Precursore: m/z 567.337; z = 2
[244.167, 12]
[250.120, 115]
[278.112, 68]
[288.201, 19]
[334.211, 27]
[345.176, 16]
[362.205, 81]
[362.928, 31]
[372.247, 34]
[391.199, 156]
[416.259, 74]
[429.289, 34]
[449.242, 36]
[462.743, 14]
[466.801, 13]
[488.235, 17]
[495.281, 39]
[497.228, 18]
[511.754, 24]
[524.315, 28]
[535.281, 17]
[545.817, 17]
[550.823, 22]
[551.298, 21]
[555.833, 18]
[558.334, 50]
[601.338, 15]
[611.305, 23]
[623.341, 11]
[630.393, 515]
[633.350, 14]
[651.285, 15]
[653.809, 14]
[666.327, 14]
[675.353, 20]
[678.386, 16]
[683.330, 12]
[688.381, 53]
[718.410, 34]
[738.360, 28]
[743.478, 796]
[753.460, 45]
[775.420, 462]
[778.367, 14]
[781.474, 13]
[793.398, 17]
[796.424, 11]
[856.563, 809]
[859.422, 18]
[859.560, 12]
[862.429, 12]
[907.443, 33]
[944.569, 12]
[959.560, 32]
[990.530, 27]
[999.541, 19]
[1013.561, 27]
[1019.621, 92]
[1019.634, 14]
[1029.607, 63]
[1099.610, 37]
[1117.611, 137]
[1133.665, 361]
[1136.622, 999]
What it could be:
* NYLIK[+86.0368]QIR: 0.90
PTMs: hydroxyisobutyrylation on K5
Calculated monoisotopic mass: 1132.6604 Da
Explained intensity: 54%
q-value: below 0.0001
From protein: Calcium-binding protein 39-like (Cab39l, Q9DB16)
Taxon: Mus musculus
Measured neutral mass: 1132.659 Da
Order not shown by the fragments: none
Fragment assignments: 288.201 (y(2) +IR), 416.259 (y(3) +Q), 630.393 (y(4) +K[+86.0368]), 743.478 (y(5) +I), 372.247 (y(5)^2), 856.563 (y(6) +L), 1019.621 (y(7) +Y), 278.112 (b(2) +NY), 391.199 (b(3) +L), 718.410 (b(5) +IK[+86.0368]), 959.560 (b(7) +QI), 250.120 (a(2)), 558.334 (precursor-H2O^2), 1133.665 (precursor)

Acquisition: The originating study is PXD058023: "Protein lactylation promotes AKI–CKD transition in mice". Origin (species): Mus musculus. The sample: material: kidney. Proteolysis was carried out with trypsin. Instrument | timsTOF Pro. Fragment peaks have been charge-reduced to 1+ wherever their charge could be determined.